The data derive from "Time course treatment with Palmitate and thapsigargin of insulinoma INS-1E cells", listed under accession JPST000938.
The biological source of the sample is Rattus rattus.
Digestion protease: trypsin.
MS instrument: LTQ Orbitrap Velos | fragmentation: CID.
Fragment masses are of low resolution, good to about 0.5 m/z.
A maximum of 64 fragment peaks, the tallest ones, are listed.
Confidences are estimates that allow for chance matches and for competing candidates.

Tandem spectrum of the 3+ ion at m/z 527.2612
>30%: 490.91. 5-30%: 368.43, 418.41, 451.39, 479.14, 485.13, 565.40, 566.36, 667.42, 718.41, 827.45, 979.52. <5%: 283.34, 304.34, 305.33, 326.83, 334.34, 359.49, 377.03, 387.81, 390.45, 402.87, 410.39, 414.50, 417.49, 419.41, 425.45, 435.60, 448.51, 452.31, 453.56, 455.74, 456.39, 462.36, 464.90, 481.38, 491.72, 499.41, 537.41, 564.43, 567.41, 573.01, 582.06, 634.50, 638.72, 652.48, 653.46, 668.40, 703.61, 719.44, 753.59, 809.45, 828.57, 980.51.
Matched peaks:
* 565.40 = b2 or b7^2
* 418.41 = b1
* 667.42 = y5
* 566.36 = y4
* 451.39 = y3
* 827.45 = y6
* 414.50 = y6^2
* 652.48 = b3
* 464.90 = y7^2
* 668.40 = y5 iso1
* 634.50 = b3-18
* 753.59 = b4
* 419.41 = b1 iso1
* 703.61 = b9^2
* 582.06 = y9^2
* 537.41 = a2
* 828.57 = y6 iso1
* 567.41 = y4 iso1
* 452.31 = y3 iso1
* 653.46 = b3 iso1
Proposed peptide: (+304.21)-IFSTC(+57.02)TDFER (0.99)
Modified residues: an iTRAQ 8-plex tag on the N-terminus and carbamidomethylation on C5; Calculated mass: 1578.7655 Da; Mass error: -2.4 ppm; Intensity explained: 37%; Backbone bonds with an ion: 7 of 9; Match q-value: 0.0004; Neutral mass: 1578.762 Da; Residues whose order the peaks leave open: F2-S3, F8-E9